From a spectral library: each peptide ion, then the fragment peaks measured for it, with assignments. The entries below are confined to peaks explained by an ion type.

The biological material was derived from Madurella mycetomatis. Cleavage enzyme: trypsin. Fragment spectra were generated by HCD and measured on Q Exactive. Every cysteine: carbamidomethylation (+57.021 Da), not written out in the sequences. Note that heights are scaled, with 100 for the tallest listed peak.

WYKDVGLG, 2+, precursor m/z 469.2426
159.09	100	W immonium
171.11	12	y2-H2O
189.12	16	y2
272.12	24	int DVG
322.15	26	a2
343.20	12	int KDV
385.21	7	int DVGL
400.22	25	int KDVG
407.19	16	int YKD
461.22	18	b3-NH3
576.24	40	b4-NH3
588.33	14	y6
675.31	6	b5-NH3
692.34	12	b5
732.33	8	b6-NH3
749.36	14	b6
751.40	8	y7
ID confidence: confident, 98%